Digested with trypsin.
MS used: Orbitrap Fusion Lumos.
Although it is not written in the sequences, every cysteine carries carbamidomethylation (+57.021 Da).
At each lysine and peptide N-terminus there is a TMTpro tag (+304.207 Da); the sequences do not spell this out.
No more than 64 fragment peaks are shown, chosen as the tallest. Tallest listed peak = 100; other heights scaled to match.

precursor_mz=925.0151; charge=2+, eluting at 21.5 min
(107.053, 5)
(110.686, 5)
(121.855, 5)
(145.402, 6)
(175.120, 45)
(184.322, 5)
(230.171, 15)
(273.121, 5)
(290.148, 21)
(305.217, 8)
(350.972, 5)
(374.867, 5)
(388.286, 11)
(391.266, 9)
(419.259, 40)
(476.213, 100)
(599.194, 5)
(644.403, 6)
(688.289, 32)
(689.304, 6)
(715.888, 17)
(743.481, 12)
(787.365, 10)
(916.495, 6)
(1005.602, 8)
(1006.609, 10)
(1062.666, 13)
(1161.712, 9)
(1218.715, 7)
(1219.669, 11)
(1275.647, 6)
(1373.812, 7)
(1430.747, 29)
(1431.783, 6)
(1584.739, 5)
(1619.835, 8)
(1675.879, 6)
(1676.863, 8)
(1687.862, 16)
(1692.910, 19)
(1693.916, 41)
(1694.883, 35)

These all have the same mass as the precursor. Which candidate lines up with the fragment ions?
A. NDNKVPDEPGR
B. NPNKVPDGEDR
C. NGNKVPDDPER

NPNKVPDGEDR, listed as B. The counts of b and y ions that match are 4 for A, 11 for B and 4 for C.

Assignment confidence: confident
Peak labels: y4 (476.213) | y1 (175.120) | b1 (419.259) | y6 (688.289) | y10 (1430.747) | y2 (290.148) | y10(2+) (715.888) | b4 (1062.666) | internal-PNKV (743.481) | y8 (1219.669) | y7 (787.365) | a1 (391.266) | intact tag (305.217) | b7 (1373.812) | p-NH3(2+) (916.495) | y2-NH3 (273.121)